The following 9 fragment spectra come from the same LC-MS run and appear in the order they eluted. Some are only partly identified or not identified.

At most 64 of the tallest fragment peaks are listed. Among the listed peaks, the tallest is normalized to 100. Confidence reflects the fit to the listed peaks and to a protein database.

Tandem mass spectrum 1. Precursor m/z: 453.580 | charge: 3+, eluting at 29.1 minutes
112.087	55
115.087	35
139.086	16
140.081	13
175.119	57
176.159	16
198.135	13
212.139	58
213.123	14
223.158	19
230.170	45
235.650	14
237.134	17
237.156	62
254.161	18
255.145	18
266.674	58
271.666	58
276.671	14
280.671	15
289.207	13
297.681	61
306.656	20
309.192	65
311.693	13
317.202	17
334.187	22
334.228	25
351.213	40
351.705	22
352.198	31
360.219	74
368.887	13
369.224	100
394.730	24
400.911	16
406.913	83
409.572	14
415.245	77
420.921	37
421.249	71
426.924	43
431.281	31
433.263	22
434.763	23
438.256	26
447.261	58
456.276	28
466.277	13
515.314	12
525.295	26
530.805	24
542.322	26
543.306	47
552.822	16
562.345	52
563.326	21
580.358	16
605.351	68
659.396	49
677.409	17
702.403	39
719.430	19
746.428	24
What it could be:
#1 [+229.1629]-SS[+79.9663]RPPRPPR | 85%
#2 [+229.1629]-S[+79.9663]SRPPRPPR | 10%
Too few site-determining ions to place the modification firmly.
PTMs: a TMT 6/10/11-plex tag on the N-terminus and phosphorylation on S2
Calculated mass: 1357.7183 Da
Bond coverage: 5 of 8
Organism: Homo sapiens
What each peak is for the first candidate: 175.119 (y1), 369.224 (y3), 311.693 (y5^2), 719.430 (y6), 360.219 (y6^2), 317.202 (b1), 254.161 (y2-H2O), 255.145 (y2-NH3), 351.213 (y3-H2O), 352.198 (y3-NH3), 605.351 (y5-NH3), 702.403 (y6-NH3), 351.705 (y6-NH3^2), 542.322 (b3-H3PO4), 271.666 (b3-H3PO4^2), 289.207 (a1), 420.921 (precursor-H3PO4^3), 112.087 (immonium R-NH3), 230.170 (tag ion)

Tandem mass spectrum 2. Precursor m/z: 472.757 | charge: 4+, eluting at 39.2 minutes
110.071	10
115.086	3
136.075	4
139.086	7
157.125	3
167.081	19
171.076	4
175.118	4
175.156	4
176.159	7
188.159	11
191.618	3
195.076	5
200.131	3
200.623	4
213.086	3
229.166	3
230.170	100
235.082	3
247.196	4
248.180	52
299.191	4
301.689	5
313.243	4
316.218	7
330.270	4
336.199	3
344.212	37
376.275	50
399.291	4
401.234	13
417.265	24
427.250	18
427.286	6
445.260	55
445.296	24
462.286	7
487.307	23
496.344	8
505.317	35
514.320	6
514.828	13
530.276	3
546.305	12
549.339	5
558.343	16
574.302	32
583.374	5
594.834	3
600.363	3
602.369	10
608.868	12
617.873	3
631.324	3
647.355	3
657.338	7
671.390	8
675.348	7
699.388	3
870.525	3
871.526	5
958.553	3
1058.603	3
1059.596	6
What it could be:
#1 [+229.1629]-NTETSK[+229.1629]S[+79.9663]PEK[+229.1629] | 99%
PTMs: a TMT 6/10/11-plex tag on the N-terminus, a TMT 6/10/11-plex tag on K6, phosphorylation on S7 and a TMT 6/10/11-plex tag on K10
Calculated mass: 1886.9959 Da
Bond coverage: 7 of 9
Organism: Homo sapiens
What each peak is: 376.275 (y1), 505.317 (y2), 602.369 (y3), 301.689 (y3^2), 344.212 (b1), 445.260 (b2), 574.302 (b3), 675.348 (b4), 487.307 (y2-H2O), 671.390 (y4-H3PO4), 336.199 (y4-H3PO4^2), 514.828 (y5-H3PO4^2), 558.343 (y6-H3PO4^2), 608.868 (y7-H3PO4^2), 427.250 (b2-H2O), 657.338 (b4-H2O), 594.834 (b7-H3PO4^2), 316.218 (a1), 417.265 (a2), 546.305 (a3), 647.355 (a4), 427.286 (int SK[+229.1629]-H2O), 445.296 (int SK[+229.1629]), 230.170 (tag ion)

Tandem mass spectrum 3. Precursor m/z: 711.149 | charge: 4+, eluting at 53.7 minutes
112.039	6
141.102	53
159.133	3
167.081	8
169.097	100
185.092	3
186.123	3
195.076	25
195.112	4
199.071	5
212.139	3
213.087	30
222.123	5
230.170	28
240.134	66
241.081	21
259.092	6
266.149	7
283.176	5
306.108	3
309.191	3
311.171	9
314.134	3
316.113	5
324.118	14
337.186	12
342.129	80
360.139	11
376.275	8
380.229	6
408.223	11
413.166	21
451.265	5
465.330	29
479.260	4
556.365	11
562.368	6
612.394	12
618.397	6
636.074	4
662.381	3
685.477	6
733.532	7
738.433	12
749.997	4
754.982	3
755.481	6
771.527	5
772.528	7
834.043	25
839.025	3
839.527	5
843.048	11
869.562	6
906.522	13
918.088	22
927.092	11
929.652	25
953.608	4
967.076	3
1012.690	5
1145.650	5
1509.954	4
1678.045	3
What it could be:
#1 [+42.0106]-SETAPAAPAAPAPAEK[+229.1629]T[+79.9663]PVK[+229.1629]K[+229.1629] | 99%
PTMs: acetylation on the N-terminus, a TMT 6/10/11-plex tag on K16, phosphorylation on T17, a TMT 6/10/11-plex tag on K20 and a TMT 6/10/11-plex tag on K21
Calculated mass: 2840.5657 Da
Bond coverage: 6 of 20
Organism: Homo sapiens
What each peak is: 376.275 (y1), 733.532 (y2), 929.652 (y4), 465.330 (y4^2), 967.076 (y11^2), 259.092 (b2), 360.139 (b3), 1012.690 (y5-H3PO4), 685.477 (y6-H3PO4^2), 749.997 (y7-H3PO4^2), 834.043 (y9-H3PO4^2), 869.562 (y10-H3PO4^2), 918.088 (y11-H3PO4^2), 953.608 (y12-H3PO4^2), 241.081 (b2-H2O), 342.129 (b3-H2O), 413.166 (b4-H2O), 240.134 (int APA), 266.149 (int PAP), 311.171 (int APAA), 337.186 (int PAAP), 408.223 (int PAAPA), 479.260 (int PAAPAA), 230.170 (tag ion)

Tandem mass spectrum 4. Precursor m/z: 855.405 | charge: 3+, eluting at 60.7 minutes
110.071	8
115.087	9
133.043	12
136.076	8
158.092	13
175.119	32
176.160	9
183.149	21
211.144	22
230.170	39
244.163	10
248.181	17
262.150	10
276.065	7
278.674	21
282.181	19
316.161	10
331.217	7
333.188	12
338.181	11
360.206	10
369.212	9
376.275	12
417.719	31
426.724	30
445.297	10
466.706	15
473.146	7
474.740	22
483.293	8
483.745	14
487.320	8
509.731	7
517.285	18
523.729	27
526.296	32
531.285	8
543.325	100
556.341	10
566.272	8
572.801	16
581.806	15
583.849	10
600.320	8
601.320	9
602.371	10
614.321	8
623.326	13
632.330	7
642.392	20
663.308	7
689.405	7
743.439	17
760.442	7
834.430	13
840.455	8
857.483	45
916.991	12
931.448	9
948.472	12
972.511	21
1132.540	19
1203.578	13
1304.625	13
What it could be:
#1 [+229.1629]-TRS[+79.9663]YDNLTTAC[+57.0215]DNTVPLASR | 99%
PTMs: a TMT 6/10/11-plex tag on the N-terminus, phosphorylation on S3 and carbamidomethylation on C11
Calculated mass: 2563.1941 Da
Bond coverage: 15 of 19
Organism: Homo sapiens
What each peak is: 175.119 (y1), 262.150 (y2), 333.188 (y3), 543.325 (y5), 642.392 (y6), 743.439 (y7), 857.483 (y8), 972.511 (y9), 1132.540 (y10), 1203.578 (y11), 1304.625 (y12), 331.217 (b1), 487.320 (b2), 244.163 (b2^2), 466.706 (b5^2), 523.729 (b6^2), 158.092 (y1-NH3), 316.161 (y3-NH3), 526.296 (y5-NH3), 840.455 (y8-NH3), 556.341 (b3-H3PO4), 278.674 (b3-H3PO4^2), 360.206 (b4-H3PO4^2), 834.430 (b5-H3PO4), 417.719 (b5-H3PO4^2), 948.472 (b6-H3PO4), 474.740 (b6-H3PO4^2), 531.285 (b7-H3PO4^2), 581.806 (b8-H3PO4^2), 632.330 (b9-H3PO4^2), 183.149 (int PL-CO), 211.144 (int PL), 276.065 (int C[+57.0215]D), 282.181 (int PLA), 369.212 (int PLAS), 133.043 (immonium C(cam)), 136.076 (immonium Y), 230.170 (tag ion)

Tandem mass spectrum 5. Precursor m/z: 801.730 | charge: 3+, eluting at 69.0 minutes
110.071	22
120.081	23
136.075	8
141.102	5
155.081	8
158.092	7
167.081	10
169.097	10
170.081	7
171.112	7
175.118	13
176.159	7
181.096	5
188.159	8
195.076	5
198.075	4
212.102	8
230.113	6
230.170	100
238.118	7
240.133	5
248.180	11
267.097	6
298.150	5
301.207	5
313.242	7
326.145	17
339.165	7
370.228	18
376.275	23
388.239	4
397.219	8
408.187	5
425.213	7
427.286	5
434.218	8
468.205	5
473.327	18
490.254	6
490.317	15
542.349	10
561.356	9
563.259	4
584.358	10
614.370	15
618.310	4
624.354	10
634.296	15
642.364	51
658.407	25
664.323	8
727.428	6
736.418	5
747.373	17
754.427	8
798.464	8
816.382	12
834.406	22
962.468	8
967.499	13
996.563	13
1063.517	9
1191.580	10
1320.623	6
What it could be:
#1 [+229.1629]-AS[+79.9663]PVTSPAAAFPTAS[+79.9663]PANK[+229.1629] | 55%
#2 [+229.1629]-ASPVTS[+79.9663]PAAAFPTAS[+79.9663]PANK[+229.1629] | 30%
#3 [+229.1629]-ASPVT[+79.9663]SPAAAFPTAS[+79.9663]PANK[+229.1629] | 10%
Too few site-determining ions to place the modification firmly.
Organism: Homo sapiens
What each peak is for the first candidate: 376.275 (y1), 490.317 (y2), 561.356 (y3), 658.407 (y4), 301.207 (b1), 468.205 (b2), 664.323 (b4), 727.428 (y5-H3PO4), 798.464 (y6-H3PO4), 996.563 (y8-H3PO4), 370.228 (b2-H3PO4), 754.427 (b6-H3PO4), 240.133 (int PAA), 120.081 (immonium F), 230.170 (tag ion)

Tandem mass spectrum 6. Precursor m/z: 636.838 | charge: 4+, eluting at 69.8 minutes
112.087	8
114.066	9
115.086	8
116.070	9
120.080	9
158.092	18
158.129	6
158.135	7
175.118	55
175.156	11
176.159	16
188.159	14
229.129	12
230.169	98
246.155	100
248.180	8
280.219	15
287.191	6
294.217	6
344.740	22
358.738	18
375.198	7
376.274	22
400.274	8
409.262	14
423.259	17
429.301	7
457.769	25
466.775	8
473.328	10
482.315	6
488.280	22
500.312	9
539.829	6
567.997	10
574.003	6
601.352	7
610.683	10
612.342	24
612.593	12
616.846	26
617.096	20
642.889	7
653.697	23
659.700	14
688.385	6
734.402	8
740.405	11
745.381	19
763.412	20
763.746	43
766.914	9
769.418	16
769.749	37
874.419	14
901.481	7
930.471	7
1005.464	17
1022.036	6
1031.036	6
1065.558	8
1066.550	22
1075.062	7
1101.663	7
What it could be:
#1 [+229.1629]-K[+229.1629]EES[+79.9663]LGK[+229.1629]MEQELEAR | 99%
PTMs: a TMT 6/10/11-plex tag on the N-terminus, a TMT 6/10/11-plex tag on K1, phosphorylation on S4 and a TMT 6/10/11-plex tag on K7
Calculated mass: 2543.3275 Da
Bond coverage: 11 of 14
Organism: Homo sapiens
What each peak is: 175.118 (y1), 246.155 (y2), 375.198 (y3), 488.280 (y4), 745.381 (y6), 874.419 (y7), 1005.464 (y8), 766.914 (y11^2), 294.217 (b1^2), 358.738 (b2^2), 423.259 (b3^2), 158.092 (y1-NH3), 229.129 (y2-NH3), 930.471 (y14-H3PO4^2), 457.769 (b4-H3PO4^2), 612.342 (precursor-H3PO4^4), 112.087 (immonium R-NH3), 230.169 (tag ion), 612.593 (precursor-H3PO4^4 isotope)

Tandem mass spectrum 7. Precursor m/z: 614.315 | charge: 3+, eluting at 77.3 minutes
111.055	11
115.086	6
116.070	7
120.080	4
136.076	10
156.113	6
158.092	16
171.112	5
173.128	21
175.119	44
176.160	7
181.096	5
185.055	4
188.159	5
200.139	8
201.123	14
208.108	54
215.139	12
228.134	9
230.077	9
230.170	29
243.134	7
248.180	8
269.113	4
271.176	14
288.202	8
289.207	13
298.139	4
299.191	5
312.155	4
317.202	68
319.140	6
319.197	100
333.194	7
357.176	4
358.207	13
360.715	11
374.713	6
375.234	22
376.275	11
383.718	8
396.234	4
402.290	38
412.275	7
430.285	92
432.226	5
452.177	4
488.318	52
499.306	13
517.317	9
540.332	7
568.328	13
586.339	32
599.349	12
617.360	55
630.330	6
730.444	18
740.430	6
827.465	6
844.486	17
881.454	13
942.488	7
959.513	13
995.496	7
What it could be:
#1 [+229.1629]-SLSS[+79.9663]PTDNLELSLR | 95%
PTMs: a TMT 6/10/11-plex tag on the N-terminus and phosphorylation on S4
Calculated mass: 1839.9182 Da
Bond coverage: 11 of 13
Organism: Homo sapiens
What each peak is: 175.119 (y1), 288.202 (y2), 375.234 (y3), 488.318 (y4), 617.360 (y5), 730.444 (y6), 844.486 (y7), 959.513 (y8), 317.202 (b1), 430.285 (b2), 517.317 (b3), 158.092 (y1-NH3), 271.176 (y2-NH3), 358.207 (y3-NH3), 599.349 (y5-H2O), 827.465 (y7-NH3), 942.488 (y8-NH3), 412.275 (b2-H2O), 499.306 (b3-H2O), 586.339 (b4-H3PO4), 289.207 (a1), 402.290 (a2), 173.128 (int LS-CO), 200.139 (int NL-CO), 201.123 (int LS), 215.139 (int LE-CO), 228.134 (int NL), 230.077 (int DN), 243.134 (int LE), 357.176 (int NLE), 230.170 (tag ion)

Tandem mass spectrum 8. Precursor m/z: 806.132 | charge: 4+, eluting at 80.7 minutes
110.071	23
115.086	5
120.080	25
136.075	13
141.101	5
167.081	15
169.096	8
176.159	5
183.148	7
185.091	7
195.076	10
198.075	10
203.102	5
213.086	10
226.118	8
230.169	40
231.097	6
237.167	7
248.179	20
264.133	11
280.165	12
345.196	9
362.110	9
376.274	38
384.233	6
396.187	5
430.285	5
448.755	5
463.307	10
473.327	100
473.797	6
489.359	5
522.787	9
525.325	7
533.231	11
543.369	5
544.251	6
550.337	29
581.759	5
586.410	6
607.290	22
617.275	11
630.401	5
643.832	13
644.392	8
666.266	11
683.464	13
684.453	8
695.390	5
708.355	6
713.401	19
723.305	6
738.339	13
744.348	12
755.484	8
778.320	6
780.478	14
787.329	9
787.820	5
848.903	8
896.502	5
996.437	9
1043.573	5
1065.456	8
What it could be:
#1 [+229.1629]-DFDHHDS[+79.9663]PALEVFTEQPPS[+79.9663]PLPK[+229.1629] | 95%
PTMs: a TMT 6/10/11-plex tag on the N-terminus, phosphorylation on S7, phosphorylation on S19 and a TMT 6/10/11-plex tag on K23
Calculated mass: 3220.4925 Da
Bond coverage: 11 of 22
Organism: Homo sapiens
What each peak is: 376.274 (y1), 473.327 (y2), 237.167 (y2^2), 586.410 (y3), 683.464 (y4), 522.787 (y7^2), 345.196 (b1), 607.290 (b3), 744.348 (b4), 996.437 (b6), 666.266 (b9^2), 787.329 (b11^2), 473.797 (y7-H3PO4^2), 1065.456 (b7-H3PO4), 533.231 (b7-H3PO4^2), 581.759 (b8-H3PO4^2), 617.275 (b9-H3PO4^2), 738.339 (b11-H3PO4^2), 778.320 (b11-H2O^2), 141.101 (int PA-CO), 169.096 (int PA), 203.102 (int TE-CO), 213.086 (int TE-H2O), 226.118 (int QP), 231.097 (int TE), 362.110 (int PPS[+79.9663]), 110.071 (immonium H), 120.080 (immonium F), 230.169 (tag ion)

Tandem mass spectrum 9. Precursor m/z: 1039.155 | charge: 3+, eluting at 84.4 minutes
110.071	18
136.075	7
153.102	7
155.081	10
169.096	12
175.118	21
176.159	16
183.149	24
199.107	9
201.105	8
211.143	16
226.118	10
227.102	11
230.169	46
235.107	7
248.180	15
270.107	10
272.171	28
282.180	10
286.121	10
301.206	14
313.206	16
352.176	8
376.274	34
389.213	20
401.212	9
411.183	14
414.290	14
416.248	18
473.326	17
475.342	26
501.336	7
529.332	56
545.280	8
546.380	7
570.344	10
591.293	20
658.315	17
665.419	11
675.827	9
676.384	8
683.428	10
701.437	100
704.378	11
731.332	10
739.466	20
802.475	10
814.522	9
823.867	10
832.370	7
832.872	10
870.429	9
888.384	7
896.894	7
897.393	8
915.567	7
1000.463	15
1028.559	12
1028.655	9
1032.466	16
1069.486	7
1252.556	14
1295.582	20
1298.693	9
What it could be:
#1 [+229.1629]-ALSS[+79.9663]LHGDDQDS[+79.9663]EDEVLTIPEVK[+229.1629] | 75%
#2 [+229.1629]-ALS[+79.9663]SLHGDDQDS[+79.9663]EDEVLTIPEVK[+229.1629] | 25%
Too few site-determining ions to place the modification firmly.
Organism: Homo sapiens
What each peak is for the first candidate: 376.274 (y1), 475.342 (y2), 701.437 (y4), 814.522 (y5), 915.567 (y6), 1028.655 (y7), 301.206 (b1), 414.290 (b2), 570.344 (b4-H3PO4), 683.428 (b5-H3PO4), 675.827 (b11-H3PO4^2), 473.326 (a3), 110.071 (immonium H), 230.169 (tag ion)

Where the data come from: Organism: Homo sapiens. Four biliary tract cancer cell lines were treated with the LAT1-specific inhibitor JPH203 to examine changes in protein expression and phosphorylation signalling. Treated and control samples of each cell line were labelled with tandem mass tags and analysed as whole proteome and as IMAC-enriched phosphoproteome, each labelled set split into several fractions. The sample: strain: KKU-213; material: biliary tract cancer cells; extract: IMAC phosphopeptide enrichment. For digestion, trypsin was used. The mass spectrometer was Q Exactive.